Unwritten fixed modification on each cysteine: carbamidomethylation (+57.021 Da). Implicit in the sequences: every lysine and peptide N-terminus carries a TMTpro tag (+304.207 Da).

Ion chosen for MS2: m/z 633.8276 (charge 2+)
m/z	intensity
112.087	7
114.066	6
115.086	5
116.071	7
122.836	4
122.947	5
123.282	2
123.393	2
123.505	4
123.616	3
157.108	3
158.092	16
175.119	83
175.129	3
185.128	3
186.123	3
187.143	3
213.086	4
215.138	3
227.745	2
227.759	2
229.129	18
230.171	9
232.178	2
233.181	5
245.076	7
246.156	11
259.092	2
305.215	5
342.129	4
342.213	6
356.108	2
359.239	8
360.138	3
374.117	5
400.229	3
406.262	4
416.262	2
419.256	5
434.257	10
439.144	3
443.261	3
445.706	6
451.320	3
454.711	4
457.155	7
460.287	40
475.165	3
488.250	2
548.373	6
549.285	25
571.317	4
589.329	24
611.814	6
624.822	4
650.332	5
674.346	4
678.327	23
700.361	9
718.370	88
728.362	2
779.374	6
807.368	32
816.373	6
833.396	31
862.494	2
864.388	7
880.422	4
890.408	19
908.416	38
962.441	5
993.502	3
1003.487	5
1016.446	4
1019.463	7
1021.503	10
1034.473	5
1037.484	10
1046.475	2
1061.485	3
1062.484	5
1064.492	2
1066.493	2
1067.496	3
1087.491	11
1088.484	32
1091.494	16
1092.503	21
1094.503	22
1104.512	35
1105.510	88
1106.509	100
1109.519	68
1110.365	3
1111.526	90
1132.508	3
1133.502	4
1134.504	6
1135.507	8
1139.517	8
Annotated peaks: 718.370 = y6; 175.119 = y1; 460.287 = y4; 908.416 = b5; 807.368 = b4; 833.396 = y7; 549.285 = b2; 589.329 = y5; 678.327 = b3; 890.408 = b5-H2O; 229.129 = y2-NH3; 158.092 = y1-NH3; 246.156 = y2; 434.257 = b1; 1021.503 = b6; 700.361 = y6-H2O; 359.239 = y3; 112.087 = imm(R-NH3); 245.076 = int DE; 342.213 = y3-NH3; 816.373 = y7-NH3; 779.374 = a4; 374.117 = int DEE; 305.215 = whole tag; 1003.487 = b6-H2O; 650.332 = a3; 406.262 = a1; 624.822 = precursor-H2O^2+; 342.129 = int EET-H2O; 880.422 = a5; 571.317 = y5-H2O; 185.128 = int LA; 187.143 = int TL-CO; 360.138 = int EET; 475.165 = int DEET; 993.502 = a6; 157.108 = y1-H2O; 443.261 = y4-NH3; 215.138 = int TL; 259.092 = int EE; 356.108 = int DEE-H2O
Call: EDEETLAR [0.99]
Modifications: only the fixed ones
Theoretical neutral mass: 1265.6424 Da
Mass error: -1.4 ppm
Share of listed intensity explained: 46%
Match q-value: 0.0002
Organism: Homo sapiens
Precursor neutral mass: 1265.641 Da
Order not fixed by the main ion series: none

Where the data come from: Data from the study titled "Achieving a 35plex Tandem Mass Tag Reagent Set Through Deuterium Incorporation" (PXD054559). The sample was sourced from Homo sapiens. The study extends TMTpro isobaric tagging to a 35-plex set by adding deuterium-containing reporter variants, normalising non-deuterated and deuterated channels as separate sub-plexes joined by a bridge channel. The approach was applied to compare protein expression between human cell lines and to a cysteine chemoproteomics experiment for compounds binding Pin1 cysteine-113. Sample details: material: cells. Protease: trypsin. Fragmentation type: HCD.